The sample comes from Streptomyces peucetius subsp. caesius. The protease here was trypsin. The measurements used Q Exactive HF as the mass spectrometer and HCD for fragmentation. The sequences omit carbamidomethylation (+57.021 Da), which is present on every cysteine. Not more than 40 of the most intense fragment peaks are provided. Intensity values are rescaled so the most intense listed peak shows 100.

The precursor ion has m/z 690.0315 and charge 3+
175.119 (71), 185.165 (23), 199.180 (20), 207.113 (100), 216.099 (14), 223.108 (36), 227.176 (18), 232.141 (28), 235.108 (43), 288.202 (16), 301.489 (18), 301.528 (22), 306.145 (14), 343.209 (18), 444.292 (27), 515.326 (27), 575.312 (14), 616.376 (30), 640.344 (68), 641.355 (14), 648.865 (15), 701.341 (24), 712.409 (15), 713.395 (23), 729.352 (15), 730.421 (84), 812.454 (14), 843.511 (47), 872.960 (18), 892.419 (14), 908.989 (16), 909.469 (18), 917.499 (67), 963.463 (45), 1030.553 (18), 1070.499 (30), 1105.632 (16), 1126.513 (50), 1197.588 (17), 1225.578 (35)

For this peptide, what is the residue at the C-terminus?
That is arginine (R).

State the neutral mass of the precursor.
The m/z less the proton mass (1.00728), all multiplied by 3, is 2067.073 Da.

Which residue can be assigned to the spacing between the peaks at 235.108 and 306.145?
The two peaks differ by 71.037; this matches alanine (A), residue mass 71.037.

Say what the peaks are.
- 175.119: y1
- 288.202: y2
- 444.292: y4
- 515.326: y5
- 616.376: y6
- 730.421: y7
- 843.511: y8
- 1105.632: y10
- 917.499: y17++
- 235.108: b2
- 306.145: b3
- 963.463: b9
- 1126.513: b10
- 1225.578: b11
- 712.409: y7-H2O
- 713.395: y7-NH3
- 872.960: y16-H2O++
- 908.989: y17-NH3++
- 207.113: a2
- 1197.588: a11
- 216.099: internal NT

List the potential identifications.
AYAESGRIDYVINTAGVLR
How sure: very strong

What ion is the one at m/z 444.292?
m/z 444.292: y4, the last 4 residues (GVLR), charge 1+.